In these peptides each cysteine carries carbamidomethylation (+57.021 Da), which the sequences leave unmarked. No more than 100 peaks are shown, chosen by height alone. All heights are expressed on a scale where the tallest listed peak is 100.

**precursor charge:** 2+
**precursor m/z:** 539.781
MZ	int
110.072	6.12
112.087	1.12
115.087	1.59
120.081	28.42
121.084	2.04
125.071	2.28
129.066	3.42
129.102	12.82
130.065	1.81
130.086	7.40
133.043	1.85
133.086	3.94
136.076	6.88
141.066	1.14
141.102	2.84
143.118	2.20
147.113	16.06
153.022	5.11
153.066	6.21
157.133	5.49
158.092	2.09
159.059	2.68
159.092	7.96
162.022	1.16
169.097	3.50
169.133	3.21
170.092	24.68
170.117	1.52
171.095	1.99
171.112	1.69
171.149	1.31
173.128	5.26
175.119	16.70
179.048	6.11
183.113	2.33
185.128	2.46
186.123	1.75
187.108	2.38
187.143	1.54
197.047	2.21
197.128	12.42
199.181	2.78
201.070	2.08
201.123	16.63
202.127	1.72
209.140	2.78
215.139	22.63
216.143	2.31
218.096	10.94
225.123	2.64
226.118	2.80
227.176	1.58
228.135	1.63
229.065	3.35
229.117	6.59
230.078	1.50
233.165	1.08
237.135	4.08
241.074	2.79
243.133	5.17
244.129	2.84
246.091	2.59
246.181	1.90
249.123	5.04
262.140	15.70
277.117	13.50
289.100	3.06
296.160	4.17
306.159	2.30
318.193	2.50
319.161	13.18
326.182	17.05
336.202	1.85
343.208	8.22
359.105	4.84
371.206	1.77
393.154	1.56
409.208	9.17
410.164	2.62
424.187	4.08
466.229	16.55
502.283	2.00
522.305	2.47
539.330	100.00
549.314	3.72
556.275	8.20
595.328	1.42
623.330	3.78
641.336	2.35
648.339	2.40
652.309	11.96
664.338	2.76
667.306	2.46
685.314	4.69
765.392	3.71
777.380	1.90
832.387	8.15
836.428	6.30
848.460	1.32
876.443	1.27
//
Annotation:
y1 +K 147.113
y2 +D 262.140
y3 +G 319.161
y4 +F 466.229
y5 +W 652.309
y6 +L 765.392
y7 +A 836.428
b2 +EI 243.133
y1-H2O 129.102
y1-NH3 130.086
y2-H2O 244.129
b2-H2O 225.123
b3-H2O 296.160
b5-H2O 595.328
a2 215.139
ALW internal 371.206
immonium F 120.081
immonium W 159.092
immonium F isotope 121.084
a2 isotope 216.143
Proposed peptides:
* EIALWFGDK	confident
Modifications: none
Formula: C52H75N11O14
Monoisotopic mass: 1077.5495 Da
Intensity explained: 30%
Cleavages seen: 7 of 8
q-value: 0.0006
Observed mass: 1077.547 Da
Order not fixed by the main ion series: E1-I2

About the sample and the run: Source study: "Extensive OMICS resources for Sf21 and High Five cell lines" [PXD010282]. The study covers Spodoptera frugiperda and Trichoplusia ni. The sample: strain: Sf21; material: cells; extract: tryptic peptides, high pH reversed-phase prefractionated; method: MaxQuant Andromeda peak list, HCD FTMS. The protein sample was treated with trypsin for digestion. The peak lists were processed by MaxQuant, which moves fragments of known charge to their 1+ m/z.